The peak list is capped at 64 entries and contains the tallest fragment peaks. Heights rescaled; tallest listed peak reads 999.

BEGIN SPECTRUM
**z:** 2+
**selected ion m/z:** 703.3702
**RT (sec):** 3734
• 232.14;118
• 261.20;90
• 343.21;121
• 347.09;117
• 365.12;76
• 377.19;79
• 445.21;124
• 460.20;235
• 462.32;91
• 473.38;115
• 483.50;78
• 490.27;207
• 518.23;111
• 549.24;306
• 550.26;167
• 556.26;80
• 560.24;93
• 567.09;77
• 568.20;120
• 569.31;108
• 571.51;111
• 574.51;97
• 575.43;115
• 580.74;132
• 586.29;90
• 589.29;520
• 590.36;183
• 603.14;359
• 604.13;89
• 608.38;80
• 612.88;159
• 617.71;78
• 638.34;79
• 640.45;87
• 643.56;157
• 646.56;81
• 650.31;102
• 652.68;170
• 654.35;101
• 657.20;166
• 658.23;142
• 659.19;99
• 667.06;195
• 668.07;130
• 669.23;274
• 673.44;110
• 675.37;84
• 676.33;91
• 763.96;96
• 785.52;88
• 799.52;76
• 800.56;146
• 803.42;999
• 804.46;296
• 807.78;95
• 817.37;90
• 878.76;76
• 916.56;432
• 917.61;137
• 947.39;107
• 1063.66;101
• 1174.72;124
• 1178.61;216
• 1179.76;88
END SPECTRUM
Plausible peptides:
* LNDFLTLELDGR, confident, 99%
Modified residues: none | Molecular formula: C62H100N16O21 | Precursor mass error: +0.7 ppm | Share of listed intensity explained: 49% | Stretches of unproven order: L1-N2, T6-L7, G11-R12
Peak assignments:
y2	232.14
b3	343.21
y3	347.09
y4	460.20
a4	462.32
b4	490.27
b5-NH3	586.29
y5	589.29
y5 isotope	590.36
b5	603.14
b5 isotope	604.13
a6	676.33
b7-H2O	799.52
y7	803.42
y7 isotope	804.46
b7	817.37
y8	916.56
y8 isotope	917.61
y9	1063.66
b10	1174.72
y10	1178.61
y10 isotope	1179.76

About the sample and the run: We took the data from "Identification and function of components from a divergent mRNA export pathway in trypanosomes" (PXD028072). This sample is of Trypanosoma cruzi Dm28c origin. Recorded for this sample: strain: Dm28c; genotype: wild type. Digestion of the proteins employed trypsin. Measurements were performed with LTQ Orbitrap XL ETD as the instrument. Expect fragment mass errors of up to 0.5 m/z.